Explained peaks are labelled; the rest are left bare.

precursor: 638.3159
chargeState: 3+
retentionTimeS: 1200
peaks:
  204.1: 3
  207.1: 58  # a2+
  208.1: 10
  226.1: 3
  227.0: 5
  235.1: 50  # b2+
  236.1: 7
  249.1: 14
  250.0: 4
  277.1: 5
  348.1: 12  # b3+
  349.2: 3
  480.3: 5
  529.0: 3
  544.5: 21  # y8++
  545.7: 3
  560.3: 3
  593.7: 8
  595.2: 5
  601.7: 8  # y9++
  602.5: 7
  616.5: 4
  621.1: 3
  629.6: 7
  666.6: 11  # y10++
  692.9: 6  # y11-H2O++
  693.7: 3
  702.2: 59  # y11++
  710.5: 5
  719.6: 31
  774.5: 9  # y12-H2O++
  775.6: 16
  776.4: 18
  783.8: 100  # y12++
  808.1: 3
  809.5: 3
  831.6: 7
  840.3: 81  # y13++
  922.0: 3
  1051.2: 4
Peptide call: AYLYAEDAHREQYRK
Confidence: very likely
Other contenders: -
Formula: C85H125N25O26; Calculated mass: 1911.9228 Da; Precursor error: +1.6 ppm; Intensity explained: 68%; Backbone bonds with an ion: 6 of 14; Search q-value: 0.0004; From protein: GTP pyrophosphokinase (relA, O54408); Position in protein: 31-45; Species: Bacillus subtilis; Observed mass: 1911.926 Da; Residues the ladder does not order: A1-Y2, A8-K15

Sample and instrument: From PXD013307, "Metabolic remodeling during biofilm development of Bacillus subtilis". Sample from Bacillus subtilis subsp. subtilis NCIB 3610 = ATCC 6051 = DSM 10. Recorded for this sample: strain: NCIB 3610; material: pellicle biofilm cells; time: 32 h. Proteolysis was carried out with trypsin. The fragmentation method was HCD. MS2 resolution: low (0.5 m/z tolerance).